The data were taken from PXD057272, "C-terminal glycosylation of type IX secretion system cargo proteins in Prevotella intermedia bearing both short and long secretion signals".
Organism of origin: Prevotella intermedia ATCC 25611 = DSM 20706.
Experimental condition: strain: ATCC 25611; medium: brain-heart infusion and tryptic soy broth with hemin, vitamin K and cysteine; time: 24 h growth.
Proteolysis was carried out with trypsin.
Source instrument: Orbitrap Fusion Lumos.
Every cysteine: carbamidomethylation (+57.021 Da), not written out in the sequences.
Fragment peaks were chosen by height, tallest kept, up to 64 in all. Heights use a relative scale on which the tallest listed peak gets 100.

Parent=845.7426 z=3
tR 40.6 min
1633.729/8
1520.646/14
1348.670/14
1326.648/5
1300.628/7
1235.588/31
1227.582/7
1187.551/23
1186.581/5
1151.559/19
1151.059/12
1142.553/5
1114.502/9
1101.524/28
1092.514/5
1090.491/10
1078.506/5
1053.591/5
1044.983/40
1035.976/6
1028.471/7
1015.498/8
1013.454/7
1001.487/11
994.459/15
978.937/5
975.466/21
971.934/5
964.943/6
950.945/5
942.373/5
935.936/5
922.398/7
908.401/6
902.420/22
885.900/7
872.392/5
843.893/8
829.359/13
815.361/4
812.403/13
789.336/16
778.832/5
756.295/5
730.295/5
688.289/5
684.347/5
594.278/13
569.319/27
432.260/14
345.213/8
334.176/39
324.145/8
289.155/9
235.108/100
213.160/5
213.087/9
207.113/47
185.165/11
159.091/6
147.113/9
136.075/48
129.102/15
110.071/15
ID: YAVITSVDRDDLPDYGADHWVK (confidence 0.99)
Chemical formula: C114H167N29O37
Error: -0.7 ppm
Intensity explained: 74%
Order taken from the database: V7-D8, R9-D11, G16-A17, W20-V21
Fragment ions:
235.108 b2
136.075 imm(Y)
207.113 a2
1044.983 y18^2+
334.176 b3
1235.588 b11
1101.524 y19^2+
569.319 y4
1187.551 y10
975.466 y8
1151.559 y20^2+ M+1
110.071 imm(H)
994.459 y17^2+
129.102 y1-H2O
1348.670 b12
432.260 y3
812.403 y7
594.278 y10^2+
1151.059 y20^2+
185.165 internal VI-CO
1090.491 y9
147.113 y1
213.087 internal PD
324.145 internal HW
843.893 y14^2+
1300.628 y11
159.091 imm(W)
1035.976 y18-H2O^2+
1186.581 y21^2+
213.160 internal VI
950.945 y16^2+
1092.514 y19-H2O^2+
684.347 y5
1142.553 y20-NH3^2+